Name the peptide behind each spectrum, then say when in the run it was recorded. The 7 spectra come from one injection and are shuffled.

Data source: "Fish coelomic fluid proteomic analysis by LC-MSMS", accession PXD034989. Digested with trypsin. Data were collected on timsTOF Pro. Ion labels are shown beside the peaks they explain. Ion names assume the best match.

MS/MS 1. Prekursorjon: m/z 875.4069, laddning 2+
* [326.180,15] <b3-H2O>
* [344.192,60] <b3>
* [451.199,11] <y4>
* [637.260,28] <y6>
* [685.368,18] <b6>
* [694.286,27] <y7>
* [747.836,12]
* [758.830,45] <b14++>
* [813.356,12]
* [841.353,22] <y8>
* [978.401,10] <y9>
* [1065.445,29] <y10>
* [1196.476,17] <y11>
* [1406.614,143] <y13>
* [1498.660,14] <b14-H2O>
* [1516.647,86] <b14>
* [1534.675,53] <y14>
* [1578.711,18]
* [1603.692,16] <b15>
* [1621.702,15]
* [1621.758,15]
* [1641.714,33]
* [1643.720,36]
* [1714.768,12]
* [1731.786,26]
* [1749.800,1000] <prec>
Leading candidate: SKQPIMSHFGGEGC(cam)SK [99%]
Retention time: 15.1 min

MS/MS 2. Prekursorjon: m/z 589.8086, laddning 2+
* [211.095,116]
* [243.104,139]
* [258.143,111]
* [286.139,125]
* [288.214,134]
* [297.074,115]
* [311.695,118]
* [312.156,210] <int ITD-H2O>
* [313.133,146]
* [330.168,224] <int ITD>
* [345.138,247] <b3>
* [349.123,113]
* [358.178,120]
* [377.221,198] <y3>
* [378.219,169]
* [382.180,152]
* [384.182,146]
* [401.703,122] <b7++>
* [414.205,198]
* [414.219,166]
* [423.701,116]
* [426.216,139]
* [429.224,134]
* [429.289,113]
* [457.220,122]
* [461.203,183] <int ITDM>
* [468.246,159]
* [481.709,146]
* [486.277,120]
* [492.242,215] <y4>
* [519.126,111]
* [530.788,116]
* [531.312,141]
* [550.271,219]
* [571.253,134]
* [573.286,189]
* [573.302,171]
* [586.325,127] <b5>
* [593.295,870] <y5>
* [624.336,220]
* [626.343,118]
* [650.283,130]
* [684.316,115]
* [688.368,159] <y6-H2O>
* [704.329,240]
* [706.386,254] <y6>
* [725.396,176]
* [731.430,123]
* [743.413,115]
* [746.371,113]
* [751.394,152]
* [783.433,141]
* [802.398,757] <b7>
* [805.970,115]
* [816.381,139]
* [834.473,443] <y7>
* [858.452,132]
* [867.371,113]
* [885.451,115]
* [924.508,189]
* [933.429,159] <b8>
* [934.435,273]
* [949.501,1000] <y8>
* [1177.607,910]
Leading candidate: TQDKITDMVK [99%]
Retention time: 22.3 min

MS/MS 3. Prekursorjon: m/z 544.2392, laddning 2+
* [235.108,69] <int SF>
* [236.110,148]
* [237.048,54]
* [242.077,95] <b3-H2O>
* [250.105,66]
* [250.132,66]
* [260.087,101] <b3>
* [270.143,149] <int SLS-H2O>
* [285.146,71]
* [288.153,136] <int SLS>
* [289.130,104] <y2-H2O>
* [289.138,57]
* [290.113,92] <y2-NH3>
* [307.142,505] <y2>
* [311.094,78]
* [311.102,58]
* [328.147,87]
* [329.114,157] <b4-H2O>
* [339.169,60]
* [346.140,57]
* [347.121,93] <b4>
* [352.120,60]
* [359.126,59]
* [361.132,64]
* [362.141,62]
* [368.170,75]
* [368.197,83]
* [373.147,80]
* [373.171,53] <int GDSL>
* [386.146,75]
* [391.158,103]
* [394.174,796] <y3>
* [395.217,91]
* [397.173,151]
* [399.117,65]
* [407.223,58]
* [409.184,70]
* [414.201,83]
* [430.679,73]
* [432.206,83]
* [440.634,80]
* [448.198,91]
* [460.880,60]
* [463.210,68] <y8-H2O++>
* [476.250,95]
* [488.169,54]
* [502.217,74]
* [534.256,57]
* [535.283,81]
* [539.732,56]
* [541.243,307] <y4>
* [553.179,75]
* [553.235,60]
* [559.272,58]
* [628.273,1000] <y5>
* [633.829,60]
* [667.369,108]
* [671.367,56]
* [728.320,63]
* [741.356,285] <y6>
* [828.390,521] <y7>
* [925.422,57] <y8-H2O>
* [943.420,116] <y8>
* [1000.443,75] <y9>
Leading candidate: SGDSLSFSC(cam)K [99%]
Retention time: 24.8 min

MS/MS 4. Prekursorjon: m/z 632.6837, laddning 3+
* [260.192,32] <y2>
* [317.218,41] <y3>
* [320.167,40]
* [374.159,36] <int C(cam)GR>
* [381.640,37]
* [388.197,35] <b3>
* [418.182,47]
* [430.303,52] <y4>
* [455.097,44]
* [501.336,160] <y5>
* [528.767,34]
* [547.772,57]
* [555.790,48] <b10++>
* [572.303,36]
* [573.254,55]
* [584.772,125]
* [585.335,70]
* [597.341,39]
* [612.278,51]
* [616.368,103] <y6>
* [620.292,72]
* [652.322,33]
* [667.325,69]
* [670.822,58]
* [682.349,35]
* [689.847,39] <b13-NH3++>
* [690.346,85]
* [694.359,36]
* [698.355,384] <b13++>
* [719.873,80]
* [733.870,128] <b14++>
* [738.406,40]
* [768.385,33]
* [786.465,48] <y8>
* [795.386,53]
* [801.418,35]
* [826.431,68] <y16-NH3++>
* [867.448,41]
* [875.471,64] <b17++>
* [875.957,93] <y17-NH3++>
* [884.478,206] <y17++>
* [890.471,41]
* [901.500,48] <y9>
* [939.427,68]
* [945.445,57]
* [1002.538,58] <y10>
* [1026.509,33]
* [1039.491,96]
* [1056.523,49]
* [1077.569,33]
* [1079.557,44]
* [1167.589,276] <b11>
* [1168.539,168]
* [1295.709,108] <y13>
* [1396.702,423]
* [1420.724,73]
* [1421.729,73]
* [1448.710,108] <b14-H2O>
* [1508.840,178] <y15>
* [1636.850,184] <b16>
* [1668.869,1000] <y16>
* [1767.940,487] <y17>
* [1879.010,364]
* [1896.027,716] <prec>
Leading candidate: KVC(cam)GRPPVTDGIDALGLK [99%]
Retention time: 48.6 min

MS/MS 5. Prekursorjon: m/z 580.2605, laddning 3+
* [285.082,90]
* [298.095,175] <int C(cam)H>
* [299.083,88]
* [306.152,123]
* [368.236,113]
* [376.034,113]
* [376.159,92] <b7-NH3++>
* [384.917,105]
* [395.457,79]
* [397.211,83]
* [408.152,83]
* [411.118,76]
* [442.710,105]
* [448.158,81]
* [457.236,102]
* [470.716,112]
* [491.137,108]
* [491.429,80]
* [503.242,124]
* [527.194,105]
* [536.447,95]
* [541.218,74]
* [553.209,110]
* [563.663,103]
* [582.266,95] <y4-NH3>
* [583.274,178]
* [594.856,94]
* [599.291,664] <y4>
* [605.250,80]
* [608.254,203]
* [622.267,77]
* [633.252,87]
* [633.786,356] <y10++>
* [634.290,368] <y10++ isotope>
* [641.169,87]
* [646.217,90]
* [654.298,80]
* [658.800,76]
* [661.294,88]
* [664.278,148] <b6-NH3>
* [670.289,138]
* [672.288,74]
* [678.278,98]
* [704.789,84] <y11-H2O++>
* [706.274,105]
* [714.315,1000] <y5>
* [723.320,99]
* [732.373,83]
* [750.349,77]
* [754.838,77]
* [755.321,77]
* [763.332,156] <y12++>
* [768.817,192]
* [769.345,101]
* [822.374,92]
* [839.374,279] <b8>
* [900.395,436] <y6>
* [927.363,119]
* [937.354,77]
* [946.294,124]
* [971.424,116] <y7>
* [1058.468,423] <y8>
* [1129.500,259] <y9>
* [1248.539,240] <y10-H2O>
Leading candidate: NVVC(cam)HASAWDFYNR [99%]
Retention time: 47.7 min

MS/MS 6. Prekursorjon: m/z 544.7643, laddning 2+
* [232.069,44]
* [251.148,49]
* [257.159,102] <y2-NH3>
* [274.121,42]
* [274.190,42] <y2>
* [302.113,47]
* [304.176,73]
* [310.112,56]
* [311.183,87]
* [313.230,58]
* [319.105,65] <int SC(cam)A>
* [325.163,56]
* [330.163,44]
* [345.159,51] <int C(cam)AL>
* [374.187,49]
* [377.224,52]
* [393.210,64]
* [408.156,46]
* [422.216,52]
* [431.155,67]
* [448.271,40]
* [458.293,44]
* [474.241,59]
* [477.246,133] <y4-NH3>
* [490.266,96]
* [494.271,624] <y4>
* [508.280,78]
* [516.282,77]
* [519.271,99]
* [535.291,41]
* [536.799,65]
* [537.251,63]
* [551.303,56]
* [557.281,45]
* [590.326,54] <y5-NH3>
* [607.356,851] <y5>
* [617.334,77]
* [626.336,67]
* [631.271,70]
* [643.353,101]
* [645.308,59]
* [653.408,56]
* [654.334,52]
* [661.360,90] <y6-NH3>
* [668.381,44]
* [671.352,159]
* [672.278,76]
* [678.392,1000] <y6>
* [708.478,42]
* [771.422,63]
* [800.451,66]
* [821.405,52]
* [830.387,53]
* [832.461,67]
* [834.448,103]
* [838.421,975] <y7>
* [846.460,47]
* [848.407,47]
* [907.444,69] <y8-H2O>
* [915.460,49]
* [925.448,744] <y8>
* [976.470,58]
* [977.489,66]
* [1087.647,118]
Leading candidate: YSC(cam)ALGYVR [99%]
Retention time: 33.9 min

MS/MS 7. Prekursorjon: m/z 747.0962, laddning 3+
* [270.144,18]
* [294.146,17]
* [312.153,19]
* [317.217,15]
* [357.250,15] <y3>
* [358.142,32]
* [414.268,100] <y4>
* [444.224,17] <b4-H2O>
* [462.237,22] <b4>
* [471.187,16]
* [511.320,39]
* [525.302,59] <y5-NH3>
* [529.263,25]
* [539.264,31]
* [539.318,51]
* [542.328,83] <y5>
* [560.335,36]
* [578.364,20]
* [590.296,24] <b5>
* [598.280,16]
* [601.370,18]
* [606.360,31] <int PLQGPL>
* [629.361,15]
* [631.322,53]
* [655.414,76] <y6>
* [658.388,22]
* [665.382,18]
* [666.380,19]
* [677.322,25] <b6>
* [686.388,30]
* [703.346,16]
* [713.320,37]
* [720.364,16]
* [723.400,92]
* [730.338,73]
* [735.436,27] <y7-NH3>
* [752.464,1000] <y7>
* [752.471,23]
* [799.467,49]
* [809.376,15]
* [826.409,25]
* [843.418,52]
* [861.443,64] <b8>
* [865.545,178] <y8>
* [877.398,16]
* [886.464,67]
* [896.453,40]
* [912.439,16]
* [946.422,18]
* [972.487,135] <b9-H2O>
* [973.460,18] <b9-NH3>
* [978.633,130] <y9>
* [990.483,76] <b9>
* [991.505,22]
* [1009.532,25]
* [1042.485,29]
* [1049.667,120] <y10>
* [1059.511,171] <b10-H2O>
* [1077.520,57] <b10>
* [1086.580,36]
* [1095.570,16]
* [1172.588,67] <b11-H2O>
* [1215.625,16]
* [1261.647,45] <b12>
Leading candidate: IFSNQSALESLALIPLQGPLK [99%]
Apparently also in the isolation window: IFPTAVGLPMELSYYTAAVAK, charge 3, m/z 748.06; its peaks: y3 317.217, y6 560.335, b6 629.361, b7 686.388, y7 723.400, b8 799.467, y8 886.464, y10 1086.580, y11 1215.625
Retention time: 95.7 min